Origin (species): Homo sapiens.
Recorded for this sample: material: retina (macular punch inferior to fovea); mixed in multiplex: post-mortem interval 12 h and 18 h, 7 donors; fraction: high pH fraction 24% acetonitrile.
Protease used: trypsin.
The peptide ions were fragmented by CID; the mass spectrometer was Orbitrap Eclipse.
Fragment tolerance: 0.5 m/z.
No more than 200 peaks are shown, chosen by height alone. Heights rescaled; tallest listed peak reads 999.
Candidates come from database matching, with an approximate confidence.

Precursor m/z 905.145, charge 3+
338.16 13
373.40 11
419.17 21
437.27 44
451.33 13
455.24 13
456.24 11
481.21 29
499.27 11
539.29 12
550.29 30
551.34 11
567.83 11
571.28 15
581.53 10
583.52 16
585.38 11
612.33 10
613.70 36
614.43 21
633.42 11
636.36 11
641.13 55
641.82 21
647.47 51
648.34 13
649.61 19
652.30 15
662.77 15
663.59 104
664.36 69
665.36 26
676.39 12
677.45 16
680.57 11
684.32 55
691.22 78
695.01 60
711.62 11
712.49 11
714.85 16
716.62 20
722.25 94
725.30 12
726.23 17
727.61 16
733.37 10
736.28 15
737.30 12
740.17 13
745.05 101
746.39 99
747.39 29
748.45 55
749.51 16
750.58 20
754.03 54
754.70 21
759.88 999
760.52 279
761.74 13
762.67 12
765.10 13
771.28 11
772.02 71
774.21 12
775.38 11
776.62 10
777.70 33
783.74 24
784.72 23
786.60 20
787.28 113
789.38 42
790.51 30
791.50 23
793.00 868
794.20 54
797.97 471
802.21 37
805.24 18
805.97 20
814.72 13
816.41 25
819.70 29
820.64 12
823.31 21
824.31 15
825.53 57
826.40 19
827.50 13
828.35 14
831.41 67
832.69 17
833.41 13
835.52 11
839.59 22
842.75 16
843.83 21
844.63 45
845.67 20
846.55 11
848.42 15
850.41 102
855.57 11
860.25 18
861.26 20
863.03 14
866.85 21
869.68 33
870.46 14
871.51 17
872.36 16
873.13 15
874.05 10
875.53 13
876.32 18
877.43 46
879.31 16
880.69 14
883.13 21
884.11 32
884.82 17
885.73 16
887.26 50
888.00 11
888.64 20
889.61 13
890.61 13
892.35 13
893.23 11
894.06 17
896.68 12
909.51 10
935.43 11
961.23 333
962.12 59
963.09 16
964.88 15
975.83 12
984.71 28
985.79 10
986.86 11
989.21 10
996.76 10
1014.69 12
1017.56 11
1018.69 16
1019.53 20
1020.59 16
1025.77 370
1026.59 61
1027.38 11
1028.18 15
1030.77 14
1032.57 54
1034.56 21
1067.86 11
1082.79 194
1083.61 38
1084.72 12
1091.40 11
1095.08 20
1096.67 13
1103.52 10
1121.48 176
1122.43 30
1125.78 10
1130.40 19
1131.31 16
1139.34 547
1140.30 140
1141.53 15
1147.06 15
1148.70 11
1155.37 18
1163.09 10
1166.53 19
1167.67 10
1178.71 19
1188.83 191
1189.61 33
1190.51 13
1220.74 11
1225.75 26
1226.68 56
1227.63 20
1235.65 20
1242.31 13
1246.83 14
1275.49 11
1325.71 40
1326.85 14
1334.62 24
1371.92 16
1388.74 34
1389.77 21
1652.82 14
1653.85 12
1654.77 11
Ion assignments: y4 437.27, y5 550.29, y8 1225.75, y9 1388.74, y9(2+) 695.01, y14(2+) 984.71, b3 647.47, b4 746.39, b8 1226.68, b9 1325.71, b9(2+) 663.59, b10(2+) 745.05, b11(2+) 961.23, b12(2+) 1025.77, b13(2+) 1082.79, b14(2+) 1139.34, b15(2+) 1188.83, y4-18 419.17, y12-18(2+) 850.41, y11-18(2+) or y7 793.00, y5 iso1 551.34, b3 iso1 648.34, b4 iso1 747.39, b8 iso1 1227.63, b9 iso1 1326.85, y9 iso1 1389.77
Proposed sequence: (+304.21)-TQIVYSDDVYK(+304.21)ENLVDGF 0.99
Chemical formula: C111[13C]14H191N23[15N]4O39
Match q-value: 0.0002
Species: Homo sapiens
Residues the ladder does not order: T1-I3, Y5-D8, D16-F18